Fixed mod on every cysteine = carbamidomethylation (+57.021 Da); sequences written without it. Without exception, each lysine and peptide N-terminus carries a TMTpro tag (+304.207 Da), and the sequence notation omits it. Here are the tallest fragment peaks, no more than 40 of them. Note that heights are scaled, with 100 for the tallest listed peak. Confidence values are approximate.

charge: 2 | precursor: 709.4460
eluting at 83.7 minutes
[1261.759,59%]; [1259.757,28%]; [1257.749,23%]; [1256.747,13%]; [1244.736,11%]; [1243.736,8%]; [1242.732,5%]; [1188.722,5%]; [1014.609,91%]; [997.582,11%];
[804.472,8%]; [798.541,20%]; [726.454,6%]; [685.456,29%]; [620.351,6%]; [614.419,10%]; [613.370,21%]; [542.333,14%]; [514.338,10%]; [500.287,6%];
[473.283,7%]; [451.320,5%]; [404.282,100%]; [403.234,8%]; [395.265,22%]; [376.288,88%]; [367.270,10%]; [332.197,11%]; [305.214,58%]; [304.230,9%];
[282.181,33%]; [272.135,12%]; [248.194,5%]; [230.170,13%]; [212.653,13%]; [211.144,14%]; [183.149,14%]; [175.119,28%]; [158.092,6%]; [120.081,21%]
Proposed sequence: VPLALFALNR
Estimated confidence: near certain
Could also be: n/a
Formula: C61[13C]7H113N15[15N]2O15 | Precursor mass error: -0.2 ppm | Cleavages seen: 6 of 9 | Observed mass: 1416.877 Da
Fragment annotation: y1 = 175.119, y4 = 473.283, y5 = 620.351, y7 = 804.472, y9 = 1014.609, b1 = 404.282, b3 = 614.419, b4 = 685.456, b5 = 798.541, y1-NH3 = 158.092, y2-NH3 = 272.135, y9-NH3 = 997.582, a1 = 376.288, PL-CO internal = 183.149, PL internal = 211.144, PLA internal = 282.181, ALF internal = 332.197, PLAL internal = 395.265, ALFA internal = 403.234, PLALF internal = 542.333, PLALFA internal = 613.370, F immonium = 120.081, intact tag = 305.214

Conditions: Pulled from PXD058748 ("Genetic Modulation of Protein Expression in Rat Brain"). This sample is of Rattus norvegicus origin. Sample details: material: whole brain. The protease here was trypsin. Instrument = Orbitrap Fusion; fragmentation = HCD.